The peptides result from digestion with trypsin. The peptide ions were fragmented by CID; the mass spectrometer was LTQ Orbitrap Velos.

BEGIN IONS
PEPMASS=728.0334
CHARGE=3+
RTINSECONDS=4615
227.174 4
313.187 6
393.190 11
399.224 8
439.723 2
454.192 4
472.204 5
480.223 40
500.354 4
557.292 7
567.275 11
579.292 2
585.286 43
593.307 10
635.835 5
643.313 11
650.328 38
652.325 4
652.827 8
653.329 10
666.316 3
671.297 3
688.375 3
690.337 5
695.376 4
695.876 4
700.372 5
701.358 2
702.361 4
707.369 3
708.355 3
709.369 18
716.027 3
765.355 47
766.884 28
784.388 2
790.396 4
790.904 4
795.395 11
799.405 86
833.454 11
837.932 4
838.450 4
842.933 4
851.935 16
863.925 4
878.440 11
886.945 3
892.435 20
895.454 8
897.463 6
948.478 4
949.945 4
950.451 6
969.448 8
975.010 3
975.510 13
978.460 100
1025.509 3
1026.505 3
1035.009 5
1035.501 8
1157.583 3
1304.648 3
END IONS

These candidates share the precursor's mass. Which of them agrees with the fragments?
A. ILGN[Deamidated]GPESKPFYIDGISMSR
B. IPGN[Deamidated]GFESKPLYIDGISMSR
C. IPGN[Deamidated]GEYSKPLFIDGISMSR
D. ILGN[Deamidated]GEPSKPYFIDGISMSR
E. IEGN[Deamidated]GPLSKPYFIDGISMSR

Option: D; peptide: ILGN[Deamidated]GEPSKPYFIDGISMSR. Number of matched b and y ions: 24 for A, 15 for B, 18 for C, 29 for D and 22 for E.

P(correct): 0.99
Annotated peaks:
- y18++, 978.460
- y14++, 799.405
- y7, 765.355
- b6, 585.286
- y4, 480.223
- y6, 650.328
- b14++, 766.884
- y16++, 892.435
- b13++, 709.369
- b16++, 851.935
- y8, 878.440
- y3, 393.190
- b6-H2O, 567.275
- b15++, 795.395
- y11++, 643.313
- b12++ isotope, 653.329
- y5, 593.307
- b12++, 652.827
- b17++, 895.454
- y18-H2O++, 969.448
- b4, 399.224
- a6, 557.292
- y17++ isotope, 950.451
- b9, 897.463
- internal PSK, 313.187
- y19+++, 690.337
- b13-H2O++, 700.372
- y19++, 1035.009
- y14-H2O++ isotope, 790.904
- y17++, 949.945
- y15++, 863.925
- b16-H2O++, 842.933
- y14-H2O++, 790.396
- b2, 227.174
- b12, 1304.648
- y9 isotope, 1026.505
- y9, 1025.509
- b11, 1157.583
- b17-NH3++, 886.945
- y12++, 707.369
- y8++, 439.723
- b11++, 579.292